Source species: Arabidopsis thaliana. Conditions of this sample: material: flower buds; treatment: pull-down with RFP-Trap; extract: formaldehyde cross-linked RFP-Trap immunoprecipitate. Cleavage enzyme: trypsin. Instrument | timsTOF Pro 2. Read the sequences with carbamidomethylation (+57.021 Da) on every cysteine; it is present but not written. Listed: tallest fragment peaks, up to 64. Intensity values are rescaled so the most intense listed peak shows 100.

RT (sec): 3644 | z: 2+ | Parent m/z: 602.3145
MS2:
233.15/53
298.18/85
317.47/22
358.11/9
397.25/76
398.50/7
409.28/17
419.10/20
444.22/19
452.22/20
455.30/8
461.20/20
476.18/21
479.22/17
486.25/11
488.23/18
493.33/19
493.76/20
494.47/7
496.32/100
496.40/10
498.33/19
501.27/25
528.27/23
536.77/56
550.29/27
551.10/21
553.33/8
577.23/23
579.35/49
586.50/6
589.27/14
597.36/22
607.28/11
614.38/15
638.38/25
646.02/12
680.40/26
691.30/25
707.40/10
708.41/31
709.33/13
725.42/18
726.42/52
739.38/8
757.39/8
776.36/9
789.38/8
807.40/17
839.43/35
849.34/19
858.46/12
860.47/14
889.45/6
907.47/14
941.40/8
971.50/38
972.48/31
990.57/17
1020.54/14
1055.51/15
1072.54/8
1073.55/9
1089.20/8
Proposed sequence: SPIVVTQMDTL - 99%
Formula: C52H90N12O18S | Theoretical neutral mass: 1202.6217 Da | Matched intensity: 45% | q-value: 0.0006 | Protein's organism: Arabidopsis thaliana | Measured neutral mass: 1202.614 Da | Residues the ladder does not order: S1-I3, M8-D9
Fragment matches:
m/z 233.15: y2
m/z 298.18: b3
m/z 397.25: b4
m/z 461.20: y4-H2O
m/z 479.22: y4
m/z 496.32: b5
m/z 579.35: b6-H2O
m/z 589.27: y5-H2O
m/z 597.36: b6
m/z 607.28: y5
m/z 691.30: y6-NH3
m/z 707.40: b7-H2O
m/z 725.42: b7
m/z 789.38: y7-H2O
m/z 807.40: y7
m/z 839.43: b8-NH3
m/z 889.45: y8-NH3
m/z 971.50: b9
m/z 1055.51: b10-NH3
m/z 1072.54: b10
m/z 1073.55: b10 isotope